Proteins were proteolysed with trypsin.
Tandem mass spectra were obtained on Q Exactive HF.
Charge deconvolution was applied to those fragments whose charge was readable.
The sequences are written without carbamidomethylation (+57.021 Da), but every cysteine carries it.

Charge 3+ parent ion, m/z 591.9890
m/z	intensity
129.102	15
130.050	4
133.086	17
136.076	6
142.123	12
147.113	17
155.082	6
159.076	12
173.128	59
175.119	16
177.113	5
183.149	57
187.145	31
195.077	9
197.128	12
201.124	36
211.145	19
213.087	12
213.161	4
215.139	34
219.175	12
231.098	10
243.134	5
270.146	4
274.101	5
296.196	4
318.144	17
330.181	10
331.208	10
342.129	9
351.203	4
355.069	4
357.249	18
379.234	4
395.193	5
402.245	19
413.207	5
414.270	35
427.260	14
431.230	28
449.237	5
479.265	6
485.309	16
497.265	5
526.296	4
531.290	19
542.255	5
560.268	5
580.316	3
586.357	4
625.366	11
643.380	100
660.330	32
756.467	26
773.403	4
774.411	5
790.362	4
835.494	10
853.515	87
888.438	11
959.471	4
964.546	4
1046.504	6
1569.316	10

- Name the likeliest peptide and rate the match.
  ITFSIETEPLGTAGPLK, probability 0.90

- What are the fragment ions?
  147.113 (y1); 357.249 (y3); 414.270 (y4); 485.309 (y5); 586.357 (y6); 643.380 (y7); 756.467 (y8); 853.515 (y9); 427.260 (y9^2); 215.139 (b2); 449.237 (b4); 129.102 (y1-H2O); 625.366 (y7-H2O); 964.546 (y10-H2O); 197.128 (b2-H2O); 431.230 (b4-H2O); 774.411 (b7-H2O); 187.145 (a2); 155.082 (int GP); 159.076 (int GT); 173.128 (int SI-CO); 183.149 (int PL-CO); 201.124 (int SI); 211.145 (int PL); 213.087 (int ET-H2O); 231.098 (int ET); 243.134 (int IE)

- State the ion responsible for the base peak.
  That peak, m/z 643.380, is y7: the last 7 residues (GTAGPLK), charge 1+.

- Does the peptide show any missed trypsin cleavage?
  None.